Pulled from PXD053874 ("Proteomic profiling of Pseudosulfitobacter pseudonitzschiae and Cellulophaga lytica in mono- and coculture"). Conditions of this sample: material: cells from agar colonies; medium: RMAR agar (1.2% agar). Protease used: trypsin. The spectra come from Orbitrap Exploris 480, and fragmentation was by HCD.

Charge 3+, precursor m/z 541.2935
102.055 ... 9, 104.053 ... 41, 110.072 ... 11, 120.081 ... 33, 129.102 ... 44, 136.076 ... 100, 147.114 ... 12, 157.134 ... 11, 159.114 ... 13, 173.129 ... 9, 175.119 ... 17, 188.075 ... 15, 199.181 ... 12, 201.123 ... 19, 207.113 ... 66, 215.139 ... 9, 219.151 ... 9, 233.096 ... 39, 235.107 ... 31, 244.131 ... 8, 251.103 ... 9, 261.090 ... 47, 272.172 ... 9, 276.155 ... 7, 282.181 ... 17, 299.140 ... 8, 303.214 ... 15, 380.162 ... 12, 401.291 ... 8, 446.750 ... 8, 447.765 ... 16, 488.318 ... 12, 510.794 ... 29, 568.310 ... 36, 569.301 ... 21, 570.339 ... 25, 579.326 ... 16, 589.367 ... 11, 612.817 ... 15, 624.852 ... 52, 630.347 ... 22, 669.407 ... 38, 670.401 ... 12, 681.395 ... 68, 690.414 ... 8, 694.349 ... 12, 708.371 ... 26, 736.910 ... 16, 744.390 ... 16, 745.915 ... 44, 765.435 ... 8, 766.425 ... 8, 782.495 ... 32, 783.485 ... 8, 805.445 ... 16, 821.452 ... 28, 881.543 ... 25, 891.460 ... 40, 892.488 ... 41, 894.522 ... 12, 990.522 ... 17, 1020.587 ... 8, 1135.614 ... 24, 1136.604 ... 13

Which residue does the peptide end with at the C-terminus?
R (arginine).

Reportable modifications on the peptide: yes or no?
None to report.

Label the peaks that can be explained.
175.119: y1+ | 303.214: y2+ | 579.326: y4+ | 708.371: y5+ | 821.452: y6+ | 892.488: y7+ | 446.750: y7++ | 1020.587: y8+ | 510.794: y8++ | 1135.614: y9+ | 568.310: y9++ | 624.852: y10++ | 681.395: y11++ | 745.915: y12++ | 261.090: b2+ | 736.910: y12-H2O++ | 233.096: a2+ | 244.131: internal DK | 102.055: immonium E | 104.053: immonium M | 120.081: immonium F

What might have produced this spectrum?
MEIIDKALEFEKR [0.99]

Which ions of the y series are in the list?
y1, y2, y4, y5, y6, y7, y8, y9, y10, y11 and y12.

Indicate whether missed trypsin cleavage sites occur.
missed=2; after K6 and K12.

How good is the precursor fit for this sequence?
The expected m/z is 541.2921, making the error +2.6 ppm.